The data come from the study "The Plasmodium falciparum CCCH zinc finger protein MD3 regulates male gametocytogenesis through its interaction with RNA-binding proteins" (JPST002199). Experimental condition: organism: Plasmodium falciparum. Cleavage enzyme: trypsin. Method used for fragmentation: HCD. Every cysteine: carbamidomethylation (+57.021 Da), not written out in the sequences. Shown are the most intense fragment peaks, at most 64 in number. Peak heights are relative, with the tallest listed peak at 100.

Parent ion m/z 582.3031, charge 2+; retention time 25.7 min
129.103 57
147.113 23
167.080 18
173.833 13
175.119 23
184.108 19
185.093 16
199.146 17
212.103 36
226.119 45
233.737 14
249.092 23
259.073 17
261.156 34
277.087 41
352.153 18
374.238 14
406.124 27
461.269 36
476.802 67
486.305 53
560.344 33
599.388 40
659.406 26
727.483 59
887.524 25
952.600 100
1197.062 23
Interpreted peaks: 147.113 y1, 261.156 y2, 374.238 y3, 461.269 y4, 560.344 y5, 659.406 y6, 887.524 y8, 277.087 b2, 406.124 b3, 129.103 y1-18, 259.073 b2-18, 249.092 a2
First choice: M[Oxidation]EEVVVSLNK
Estimated confidence: very high
Runners-up: none
Formula: C49H86N12O18S; Theoretical neutral mass: 1162.5904 Da; Mass error: +1.1 ppm; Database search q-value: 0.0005; Measured neutral mass: 1162.592 Da